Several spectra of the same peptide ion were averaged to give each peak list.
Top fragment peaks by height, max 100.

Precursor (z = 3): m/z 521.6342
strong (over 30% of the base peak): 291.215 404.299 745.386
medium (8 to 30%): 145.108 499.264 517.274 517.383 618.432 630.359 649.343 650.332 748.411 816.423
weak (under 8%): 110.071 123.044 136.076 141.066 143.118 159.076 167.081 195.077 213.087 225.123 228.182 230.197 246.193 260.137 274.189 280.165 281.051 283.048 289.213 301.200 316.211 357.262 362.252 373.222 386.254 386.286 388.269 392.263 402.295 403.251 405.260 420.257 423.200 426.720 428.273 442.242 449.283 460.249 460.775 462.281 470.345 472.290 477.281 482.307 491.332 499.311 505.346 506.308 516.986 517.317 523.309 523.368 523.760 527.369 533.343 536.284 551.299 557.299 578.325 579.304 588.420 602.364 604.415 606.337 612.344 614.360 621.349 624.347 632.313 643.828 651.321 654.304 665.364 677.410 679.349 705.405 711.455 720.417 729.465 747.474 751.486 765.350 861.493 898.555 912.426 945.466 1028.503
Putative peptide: (+144.10)-DLSGLDAETLLK(+144.10)
Est. probability: 99%
Modified residues: an iTRAQ 4-plex tag on the N-terminus and an iTRAQ 4-plex tag on K12; Calculated mass: 1561.8807 Da; Backbone bonds with an ion: 11 of 11; Residues the ladder does not order: none
Fragment ions:
145.108,whole tag
260.137,b1+
274.189,y1-NH3+
291.215,y1+
373.222,b2+
386.286,y2-H2O+
404.299,y2+
442.242,b3-H2O+
460.249,b3+
499.264,b4-H2O+
517.274,b4+
517.383,y3+
602.364,a5+
612.344,b5-H2O+
618.432,y4+
630.359,b5+
729.465,y5-H2O+
745.386,b6+
747.474,y5+
816.423,b7+
945.466,b8+
1028.503,b9-H2O+

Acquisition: Biological source: Plasmodium falciparum. Peptide fragmentation: HCD.